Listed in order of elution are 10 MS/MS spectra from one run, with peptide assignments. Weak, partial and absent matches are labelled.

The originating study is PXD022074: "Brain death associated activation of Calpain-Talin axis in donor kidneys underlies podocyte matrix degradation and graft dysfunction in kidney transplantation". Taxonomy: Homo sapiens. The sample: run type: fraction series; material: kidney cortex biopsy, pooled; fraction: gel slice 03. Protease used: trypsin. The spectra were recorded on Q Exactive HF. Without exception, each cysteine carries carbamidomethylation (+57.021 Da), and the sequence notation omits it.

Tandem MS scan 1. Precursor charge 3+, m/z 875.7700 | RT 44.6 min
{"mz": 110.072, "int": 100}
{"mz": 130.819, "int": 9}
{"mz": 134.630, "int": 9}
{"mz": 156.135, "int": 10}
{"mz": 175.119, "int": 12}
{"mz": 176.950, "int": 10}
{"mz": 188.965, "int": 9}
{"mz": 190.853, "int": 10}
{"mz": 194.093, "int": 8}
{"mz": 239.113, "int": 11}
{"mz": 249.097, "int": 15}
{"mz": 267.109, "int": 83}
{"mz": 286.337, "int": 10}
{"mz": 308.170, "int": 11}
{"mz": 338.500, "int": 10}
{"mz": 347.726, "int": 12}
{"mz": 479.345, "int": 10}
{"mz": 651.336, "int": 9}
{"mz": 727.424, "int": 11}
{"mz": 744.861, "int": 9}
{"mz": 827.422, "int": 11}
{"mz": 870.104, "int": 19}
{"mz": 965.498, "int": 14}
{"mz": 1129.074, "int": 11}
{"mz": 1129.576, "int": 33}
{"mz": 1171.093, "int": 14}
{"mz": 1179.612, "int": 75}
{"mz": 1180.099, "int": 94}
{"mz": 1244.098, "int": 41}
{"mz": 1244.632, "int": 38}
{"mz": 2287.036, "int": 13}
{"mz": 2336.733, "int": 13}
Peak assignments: imm(H) (110.072); y1 (175.119); a2 (239.113); b2-H2O (249.097); b2 (267.109); precursor-NH3 3+ (870.104); y17 2+ (965.498); y20 2+ (1129.576); y21-H2O 2+ (1171.093); y21 2+ (1180.099); y22 2+ (1244.632)
Proposed sequence: HETAQQ[+0.9840]LEVLEQQSTSLGQDARR
Match probability: 25%
Runners-up: HETAQ[+0.9840]QLEVLEQQSTSLGQDARR [20%]
Localization is not certain.

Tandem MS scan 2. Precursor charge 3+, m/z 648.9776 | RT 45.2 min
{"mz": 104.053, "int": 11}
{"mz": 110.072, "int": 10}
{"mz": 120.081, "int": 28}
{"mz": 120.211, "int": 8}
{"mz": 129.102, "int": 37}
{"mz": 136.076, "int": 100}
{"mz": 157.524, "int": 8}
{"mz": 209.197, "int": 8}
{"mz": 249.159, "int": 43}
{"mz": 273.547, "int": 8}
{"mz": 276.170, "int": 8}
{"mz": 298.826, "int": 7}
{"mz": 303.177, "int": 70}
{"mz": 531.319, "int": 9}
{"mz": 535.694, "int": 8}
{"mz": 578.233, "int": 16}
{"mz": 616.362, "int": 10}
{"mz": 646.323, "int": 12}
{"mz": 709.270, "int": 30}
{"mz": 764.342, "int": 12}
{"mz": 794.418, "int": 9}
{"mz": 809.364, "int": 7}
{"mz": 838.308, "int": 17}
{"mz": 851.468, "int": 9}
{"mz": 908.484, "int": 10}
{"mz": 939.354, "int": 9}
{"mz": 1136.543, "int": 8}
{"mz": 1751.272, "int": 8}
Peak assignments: imm(M) (104.053); imm(F) (120.081); imm(Y) (136.076); a2 (249.159); internal-FK (276.170); y2 (303.177); y4 (578.233); y5 (709.270); y6 (838.308); b7 (851.468); b8 (908.484); y7 (939.354)
Proposed sequence: YLFKEVAGPTEMCDQR via the M+1 peak
Match probability: 90%
Cleavages seen: 7 of 15
Species: Homo sapiens

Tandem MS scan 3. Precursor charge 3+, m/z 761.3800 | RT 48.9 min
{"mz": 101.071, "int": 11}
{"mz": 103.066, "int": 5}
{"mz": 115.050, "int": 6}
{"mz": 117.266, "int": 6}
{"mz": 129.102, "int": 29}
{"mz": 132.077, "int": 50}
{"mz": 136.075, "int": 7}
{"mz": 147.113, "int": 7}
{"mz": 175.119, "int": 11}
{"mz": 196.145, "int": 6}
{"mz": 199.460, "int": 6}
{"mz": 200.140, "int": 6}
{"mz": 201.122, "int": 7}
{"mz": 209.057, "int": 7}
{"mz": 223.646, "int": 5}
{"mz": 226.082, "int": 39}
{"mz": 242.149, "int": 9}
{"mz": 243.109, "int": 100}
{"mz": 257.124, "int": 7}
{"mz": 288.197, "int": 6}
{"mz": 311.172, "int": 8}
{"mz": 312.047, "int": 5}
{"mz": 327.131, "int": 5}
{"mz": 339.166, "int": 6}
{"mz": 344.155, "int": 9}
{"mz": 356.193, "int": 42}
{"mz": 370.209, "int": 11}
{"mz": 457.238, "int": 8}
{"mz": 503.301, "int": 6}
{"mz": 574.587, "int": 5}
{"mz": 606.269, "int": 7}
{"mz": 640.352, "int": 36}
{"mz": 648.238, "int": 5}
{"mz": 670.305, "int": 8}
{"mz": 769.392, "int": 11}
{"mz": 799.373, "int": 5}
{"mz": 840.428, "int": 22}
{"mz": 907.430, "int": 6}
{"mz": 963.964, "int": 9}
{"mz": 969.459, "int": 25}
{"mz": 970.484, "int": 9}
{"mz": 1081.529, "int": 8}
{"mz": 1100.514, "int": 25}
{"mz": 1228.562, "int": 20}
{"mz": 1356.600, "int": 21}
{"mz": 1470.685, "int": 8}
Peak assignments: imm(Q) (101.071); y1 (175.119); internal-LS (201.122); b2-NH3 (226.082); internal-QI (242.149); b2 (243.109); internal-QQ (257.124); b3-NH3 (339.166); internal-SQQ (344.155); b3 (356.193); internal-QQL (370.209); internal-LSQQ (457.238); y4 (503.301); y10-NH3 2+ (606.269); y5 (640.352); y11-H2O 2+ (670.305); y6 (769.392); y7 (840.428); y15 2+ (907.430); y16 2+ (963.964); y8 (969.459); y9 (1100.514); y10 (1228.562); y12 (1470.685)
Proposed sequence: NQILSQQLQ[+0.9840]QMEAEHNTLR
Match probability: 45%
Runners-up: NQILSQQ[+0.9840]LQQMEAEHNTLR [25%]; NQILSQ[+0.9840]QLQQMEAEHNTLR [20%]
Localization is not certain.
Species: Homo sapiens

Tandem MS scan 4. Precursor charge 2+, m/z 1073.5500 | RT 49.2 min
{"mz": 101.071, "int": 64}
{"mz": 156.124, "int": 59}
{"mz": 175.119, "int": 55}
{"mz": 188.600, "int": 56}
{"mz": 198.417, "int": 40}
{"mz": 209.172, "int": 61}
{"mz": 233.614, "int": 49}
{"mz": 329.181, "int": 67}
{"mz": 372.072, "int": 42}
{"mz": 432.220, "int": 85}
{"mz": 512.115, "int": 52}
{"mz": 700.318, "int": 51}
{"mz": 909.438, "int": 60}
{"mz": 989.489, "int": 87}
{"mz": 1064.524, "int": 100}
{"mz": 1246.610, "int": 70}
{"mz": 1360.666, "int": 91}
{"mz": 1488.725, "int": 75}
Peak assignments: imm(Q) (101.071); y1 (175.119); b3 (329.181); y4 (432.220); y9 (989.489); precursor-NH3 2+ (1064.524); y12 (1360.666); y13 (1488.725)
Proposed sequence: SLQSQLQNKESEVLEGAER via the M+1 peak
Match probability: 85%
Cleavages seen: 6 of 18
Species: Homo sapiens

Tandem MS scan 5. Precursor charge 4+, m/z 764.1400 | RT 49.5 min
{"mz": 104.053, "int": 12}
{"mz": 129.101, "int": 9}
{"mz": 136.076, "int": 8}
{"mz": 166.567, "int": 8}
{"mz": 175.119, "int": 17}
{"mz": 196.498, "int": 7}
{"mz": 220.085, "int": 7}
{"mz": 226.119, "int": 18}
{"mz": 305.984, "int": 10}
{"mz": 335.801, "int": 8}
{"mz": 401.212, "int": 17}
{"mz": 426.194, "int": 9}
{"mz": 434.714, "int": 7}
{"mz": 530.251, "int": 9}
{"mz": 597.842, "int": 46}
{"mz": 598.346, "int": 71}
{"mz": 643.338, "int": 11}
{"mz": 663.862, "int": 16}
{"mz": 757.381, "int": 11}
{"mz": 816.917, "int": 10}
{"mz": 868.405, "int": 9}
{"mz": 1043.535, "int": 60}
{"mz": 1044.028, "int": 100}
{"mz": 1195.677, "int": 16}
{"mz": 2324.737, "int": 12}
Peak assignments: imm(Y) (136.076); y1 (175.119); b2-H2O (226.119); y3 (401.212); b8-NH3 2+ (426.194); b8 2+ (434.714); y4 (530.251); y5 (643.338); y6 (757.381); y13 2+ (816.917); b8 (868.405); y18 2+ (1043.535); y18 2+ 13C (1044.028)
Proposed sequence: DKDGQPQVVPVAADQREVTVYNLEPER via the M+1 peak
Match probability: 90%
Cleavages seen: 8 of 26
Species: Homo sapiens

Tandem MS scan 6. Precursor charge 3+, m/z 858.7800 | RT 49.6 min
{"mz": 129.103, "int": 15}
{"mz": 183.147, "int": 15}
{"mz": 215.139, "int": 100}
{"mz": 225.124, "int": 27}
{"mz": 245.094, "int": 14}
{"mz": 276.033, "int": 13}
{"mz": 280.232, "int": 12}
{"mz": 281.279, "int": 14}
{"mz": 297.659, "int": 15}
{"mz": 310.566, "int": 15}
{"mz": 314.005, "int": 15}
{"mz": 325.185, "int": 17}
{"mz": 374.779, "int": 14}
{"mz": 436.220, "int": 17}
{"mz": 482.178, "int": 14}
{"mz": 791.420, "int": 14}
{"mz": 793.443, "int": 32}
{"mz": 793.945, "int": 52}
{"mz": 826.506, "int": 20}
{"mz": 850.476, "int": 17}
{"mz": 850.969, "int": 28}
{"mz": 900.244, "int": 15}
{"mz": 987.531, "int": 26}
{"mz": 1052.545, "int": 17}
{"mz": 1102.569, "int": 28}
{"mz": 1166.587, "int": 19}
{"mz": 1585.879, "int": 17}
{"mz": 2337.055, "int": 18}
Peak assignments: y1-H2O (129.103); a2 (215.139); b2-H2O (225.124); y13 2+ (793.443); y13 2+ 13C (793.945); y7 (826.506); y14 2+ (850.969); y16 2+ (987.531); y18 2+ (1102.569); y20 2+ (1166.587); y13 (1585.879)
Proposed sequence: ELGATECIN[+0.9840]PQDYKKPIQEVLK
Match probability: 45%
Runners-up: ELGATECINPQ[+0.9840]DYKKPIQEVLK [30%]
Localization is not certain.

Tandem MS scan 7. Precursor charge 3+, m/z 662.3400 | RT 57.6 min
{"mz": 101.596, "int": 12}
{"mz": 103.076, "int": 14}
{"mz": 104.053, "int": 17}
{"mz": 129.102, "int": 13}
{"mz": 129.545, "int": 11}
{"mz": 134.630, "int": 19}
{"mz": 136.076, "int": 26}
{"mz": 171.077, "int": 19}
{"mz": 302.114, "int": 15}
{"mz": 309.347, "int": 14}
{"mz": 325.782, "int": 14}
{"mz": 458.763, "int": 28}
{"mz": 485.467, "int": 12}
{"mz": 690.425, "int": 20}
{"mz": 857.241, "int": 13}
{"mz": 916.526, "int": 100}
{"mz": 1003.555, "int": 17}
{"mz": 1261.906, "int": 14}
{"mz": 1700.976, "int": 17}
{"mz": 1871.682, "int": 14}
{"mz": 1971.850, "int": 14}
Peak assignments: no assignments
Proposed sequence: no confident match

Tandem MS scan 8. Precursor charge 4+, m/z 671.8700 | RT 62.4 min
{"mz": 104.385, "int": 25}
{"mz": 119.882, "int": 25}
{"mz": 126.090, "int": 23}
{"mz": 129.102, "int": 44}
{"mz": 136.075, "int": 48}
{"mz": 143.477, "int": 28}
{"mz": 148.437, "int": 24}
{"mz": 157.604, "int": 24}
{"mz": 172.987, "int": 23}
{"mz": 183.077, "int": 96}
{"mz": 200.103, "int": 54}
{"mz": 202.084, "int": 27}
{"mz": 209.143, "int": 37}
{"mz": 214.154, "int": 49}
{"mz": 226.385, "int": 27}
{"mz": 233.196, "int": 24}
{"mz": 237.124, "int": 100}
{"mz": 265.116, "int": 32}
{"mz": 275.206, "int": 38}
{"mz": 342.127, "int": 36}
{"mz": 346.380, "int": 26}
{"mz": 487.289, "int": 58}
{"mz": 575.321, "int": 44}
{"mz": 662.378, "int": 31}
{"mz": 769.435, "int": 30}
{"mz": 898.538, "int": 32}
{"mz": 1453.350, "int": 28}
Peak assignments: y1-H2O (129.102); imm(Y) (136.075); b2-NH3 (183.077); b2 (200.103); y2 (275.206); internal-DPE (342.127); y4 (487.289); y8 (898.538)
Proposed sequence: AQTYLGIEKLLDPEDVAVQLPDKK via the M+1 peak
Match probability: 60%

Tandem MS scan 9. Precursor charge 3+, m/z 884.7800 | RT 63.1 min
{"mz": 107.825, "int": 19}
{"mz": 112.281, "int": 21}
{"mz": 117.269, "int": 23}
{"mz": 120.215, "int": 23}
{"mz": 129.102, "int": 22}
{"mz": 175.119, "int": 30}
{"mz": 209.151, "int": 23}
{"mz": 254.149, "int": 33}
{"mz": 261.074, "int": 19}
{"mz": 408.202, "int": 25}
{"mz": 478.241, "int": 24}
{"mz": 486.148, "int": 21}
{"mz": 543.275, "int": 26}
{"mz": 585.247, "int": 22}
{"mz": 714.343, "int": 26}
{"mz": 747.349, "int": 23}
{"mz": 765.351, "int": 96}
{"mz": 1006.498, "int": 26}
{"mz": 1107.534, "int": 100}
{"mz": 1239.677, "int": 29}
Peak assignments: y1 (175.119); y4 (478.241); b9 2+ (543.275); y7-H2O (747.349); y7 (765.351); y9 (1006.498); y10 (1107.534)
Proposed sequence: QQKEEDTILVFNVTQLGTEATMR via the M+1 peak
Match probability: 60%
Runners-up: QQKEEDTILVFN[+0.9840]VTQLGTEATMR [25%]
A deamidated peptide is hard to tell from a heavier isotope of the unmodified one.
Species: Homo sapiens

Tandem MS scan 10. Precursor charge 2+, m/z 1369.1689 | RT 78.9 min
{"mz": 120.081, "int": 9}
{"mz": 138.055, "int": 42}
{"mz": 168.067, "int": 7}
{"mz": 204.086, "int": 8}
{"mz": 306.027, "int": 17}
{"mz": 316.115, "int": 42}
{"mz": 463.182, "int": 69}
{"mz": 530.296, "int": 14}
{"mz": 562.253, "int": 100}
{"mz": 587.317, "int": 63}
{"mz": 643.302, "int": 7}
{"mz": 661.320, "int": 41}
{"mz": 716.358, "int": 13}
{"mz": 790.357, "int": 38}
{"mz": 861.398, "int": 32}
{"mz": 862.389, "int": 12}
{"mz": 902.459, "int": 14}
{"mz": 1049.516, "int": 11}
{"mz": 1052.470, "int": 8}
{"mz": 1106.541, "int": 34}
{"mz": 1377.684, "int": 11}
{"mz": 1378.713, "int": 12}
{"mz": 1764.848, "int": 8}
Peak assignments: imm(F) (120.081); b3 (316.115); b4 (463.182); y5 (530.296); b5 (562.253); y6 (587.317); b6-H2O (643.302); b6 (661.320); y7 (716.358); b7 (790.357); b8 (861.398); y9 (902.459); y10 (1049.516); y11 (1106.541); y14 (1377.684)
Proposed sequence: [+42.0106]-SADFVVEAIGDDVGTLGFSVEGPSQAK
Match probability: 90%
Cleavages seen: 13 of 26
Species: Homo sapiens